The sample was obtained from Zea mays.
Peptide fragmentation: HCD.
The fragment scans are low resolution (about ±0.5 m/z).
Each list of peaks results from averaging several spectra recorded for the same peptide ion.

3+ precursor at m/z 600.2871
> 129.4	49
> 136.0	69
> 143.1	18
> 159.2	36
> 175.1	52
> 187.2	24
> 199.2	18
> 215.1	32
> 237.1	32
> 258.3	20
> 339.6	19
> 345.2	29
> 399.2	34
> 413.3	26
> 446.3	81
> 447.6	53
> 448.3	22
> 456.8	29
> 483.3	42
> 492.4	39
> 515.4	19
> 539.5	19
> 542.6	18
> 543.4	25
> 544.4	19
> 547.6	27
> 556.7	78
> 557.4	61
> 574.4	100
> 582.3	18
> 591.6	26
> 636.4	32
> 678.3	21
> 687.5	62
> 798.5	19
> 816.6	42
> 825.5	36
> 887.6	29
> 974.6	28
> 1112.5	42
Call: GSSHDHGFSAEIQTLGR
Certainty: 99%
Modified residues: none
Bond coverage: 9 of 16
Residues the ladder does not order: G1-G7, L15-G16
Peak identities: y5 574.4; y4 446.3; b11++ 556.7; y6 687.5; y1 175.1; y7 816.6; b10-H2O++ 483.3; b11 1112.5; b10++ 492.4; b8 825.5; y3 345.2; y8 887.6; b9++ 456.8; y9 974.6; b8++ 413.3; b7 678.3; b7++ 339.6; y7-H2O 798.5; b16+++ 542.6